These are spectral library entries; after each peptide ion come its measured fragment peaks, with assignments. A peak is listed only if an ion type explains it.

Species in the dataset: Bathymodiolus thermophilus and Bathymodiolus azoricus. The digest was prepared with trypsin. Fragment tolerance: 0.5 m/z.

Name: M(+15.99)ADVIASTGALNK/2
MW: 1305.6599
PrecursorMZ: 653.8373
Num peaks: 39
219.1 8 b2
244.2 44 y2-NH3
316.2 5 b3-H2O
334.2 16 b3
374.3 7 y3
405.3 19 a4
433.3 50 b4
434.2 9 b4 isotope
445.4 9 y4
502.3 16 y5
503.4 4 y5 isotope
518.3 6 a5
546.3 42 b5
547.3 12 b5 isotope
599.4 3 b6-H2O
603.5 19 y6
604.4 5 y6 isotope
617.3 22 b6
618.3 6 b6 isotope
644.7 32 precursor-H2O 2+
690.4 42 y7
691.4 11 y7 isotope
704.3 5 b7
744.5 5 y8-NH3
761.4 100 y8
762.4 26 y8 isotope
787.5 4 b8-H2O
805.5 4 b8
834.5 6 a9
844.5 5 b9-H2O
874.5 88 y9
875.5 40 y9 isotope
973.6 19 y10
974.5 9 y10 isotope
1046.6 10 b11
1088.6 12 y11
1089.6 7 y11 isotope
1160.6 6 b12
1161.6 3 b12 isotope
Confidence: firm, 99%

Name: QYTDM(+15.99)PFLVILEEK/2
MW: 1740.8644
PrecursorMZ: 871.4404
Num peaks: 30
490.2 5 b4-H2O
491.2 7 b4-NH3
518.2 10 y4
617.9 3 y10 2+
631.4 14 y5
632.3 4 y5 isotope
637.3 2 b5-H2O
638.2 9 b5-NH3
655.3 4 b5
675.5 3 y11 2+
725.9 3 y12 2+
730.5 11 y6
843.5 6 y7
844.4 2 y7 isotope
862.6 100 precursor-H2O 2+
882.2 6 b7-NH3
990.6 2 y8
1012.4 2 b8
1087.6 42 y9
1088.6 20 y9 isotope
1094.6 8 b9-NH3
1111.5 3 b9
1207.5 3 b10-NH3
1208.6 2 b10-NH3 isotope
1224.4 2 b10
1234.6 11 y10
1235.7 4 y10 isotope
1349.8 3 y11
1450.7 6 y12
1451.7 4 y12 isotope
Confidence: firm, 99%

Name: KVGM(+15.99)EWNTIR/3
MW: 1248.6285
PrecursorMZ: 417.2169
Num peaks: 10
175.1 6 y1
228.3 6 b2
288.3 15 y2
374.4 100 b6 2+
389.4 19 y3
481.9 10 b8 2+
485.3 38 y4-H2O
503.3 65 y4
504.4 11 y4 isotope
511.9 10 y8 2+
Confidence: firm, 99%